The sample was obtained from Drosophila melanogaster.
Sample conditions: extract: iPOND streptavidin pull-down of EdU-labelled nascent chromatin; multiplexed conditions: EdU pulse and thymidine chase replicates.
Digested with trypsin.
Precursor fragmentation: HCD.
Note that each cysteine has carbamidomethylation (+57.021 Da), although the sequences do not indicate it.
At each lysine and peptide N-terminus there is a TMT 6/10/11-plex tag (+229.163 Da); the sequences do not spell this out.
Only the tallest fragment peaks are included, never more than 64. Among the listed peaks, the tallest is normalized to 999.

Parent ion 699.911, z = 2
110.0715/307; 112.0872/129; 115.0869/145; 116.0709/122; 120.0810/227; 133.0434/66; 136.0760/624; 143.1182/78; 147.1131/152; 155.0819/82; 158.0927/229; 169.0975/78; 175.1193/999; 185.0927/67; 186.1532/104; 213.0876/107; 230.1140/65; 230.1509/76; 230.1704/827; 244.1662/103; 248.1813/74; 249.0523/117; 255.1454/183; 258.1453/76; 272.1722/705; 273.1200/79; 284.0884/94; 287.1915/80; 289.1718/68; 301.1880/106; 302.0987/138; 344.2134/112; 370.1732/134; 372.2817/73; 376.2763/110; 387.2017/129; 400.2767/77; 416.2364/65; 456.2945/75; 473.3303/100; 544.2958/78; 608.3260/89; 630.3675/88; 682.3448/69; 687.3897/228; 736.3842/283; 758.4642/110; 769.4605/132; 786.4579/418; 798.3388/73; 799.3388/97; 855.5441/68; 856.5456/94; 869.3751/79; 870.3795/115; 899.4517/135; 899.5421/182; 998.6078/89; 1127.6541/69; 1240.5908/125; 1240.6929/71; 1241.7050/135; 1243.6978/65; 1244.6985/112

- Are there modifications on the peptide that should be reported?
  No, nothing to report.

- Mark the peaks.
  175.12 y1 +R, 272.17 y2 +P, 769.46 y7, 287.19 b1 +G, 400.28 b2 +I, 630.37 b4 +TE, 687.39 b5 +G, 786.46 b6 +V, 899.54 b7 +I, 998.61 b8 +V, 1127.65 b9 +E, 158.09 y1-NH3, 255.15 y2-NH3, 372.28 a2, 473.33 a3, 758.46 a6, 112.09 imm. R-NH3, 230.17 whole tag

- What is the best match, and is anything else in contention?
  GITEGVIVEPR (0.99)